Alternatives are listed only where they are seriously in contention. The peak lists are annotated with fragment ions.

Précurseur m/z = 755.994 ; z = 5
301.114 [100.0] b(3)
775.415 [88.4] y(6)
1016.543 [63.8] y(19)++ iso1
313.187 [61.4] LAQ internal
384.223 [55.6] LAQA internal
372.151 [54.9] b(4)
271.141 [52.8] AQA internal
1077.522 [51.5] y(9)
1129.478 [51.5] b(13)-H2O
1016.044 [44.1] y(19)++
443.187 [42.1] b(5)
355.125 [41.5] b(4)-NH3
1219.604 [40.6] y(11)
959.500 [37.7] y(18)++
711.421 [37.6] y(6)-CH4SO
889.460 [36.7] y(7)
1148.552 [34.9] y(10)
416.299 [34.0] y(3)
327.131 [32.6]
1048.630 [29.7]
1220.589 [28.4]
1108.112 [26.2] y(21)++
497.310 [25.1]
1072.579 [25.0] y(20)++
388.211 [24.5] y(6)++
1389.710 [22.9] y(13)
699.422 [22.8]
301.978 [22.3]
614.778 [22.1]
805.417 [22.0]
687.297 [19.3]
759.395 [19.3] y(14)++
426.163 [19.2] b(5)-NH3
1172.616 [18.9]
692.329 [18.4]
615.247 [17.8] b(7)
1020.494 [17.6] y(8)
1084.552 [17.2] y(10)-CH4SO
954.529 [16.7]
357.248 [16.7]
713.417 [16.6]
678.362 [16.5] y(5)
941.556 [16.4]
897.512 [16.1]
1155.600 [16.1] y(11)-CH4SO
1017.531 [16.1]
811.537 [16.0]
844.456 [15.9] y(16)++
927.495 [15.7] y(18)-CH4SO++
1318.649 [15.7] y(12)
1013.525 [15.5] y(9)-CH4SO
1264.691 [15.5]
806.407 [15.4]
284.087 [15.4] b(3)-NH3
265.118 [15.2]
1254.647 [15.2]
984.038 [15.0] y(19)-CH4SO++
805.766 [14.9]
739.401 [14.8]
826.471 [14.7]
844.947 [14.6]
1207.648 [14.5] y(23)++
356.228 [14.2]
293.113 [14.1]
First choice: ANDAAGDGTTTATVLAQAIITEGLKAVAAGMNPM(+15.99)DLKR picked at isotope +3, 0.98
Modified residues: oxidation on M34
Theoretical neutral mass: 3771.9135 Da
Share of listed intensity explained: 71%
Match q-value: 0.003
Neutral mass: 3774.934 Da (M+3 peak)
Order not fixed by the main ion series: A1-D3, G6-D7, G8-L15, A16-Q17, T21-E22, G23-L24, M34-D35, L36-R38

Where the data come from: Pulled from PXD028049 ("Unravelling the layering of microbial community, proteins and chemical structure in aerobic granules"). Conditions of this sample: organism: microbial community (aerobic granular sludge); extract: cation exchange resin layer extraction, protein. Proteins were subjected to digestion with trypsin. The experiment used Q Exactive HF as its mass spectrometer.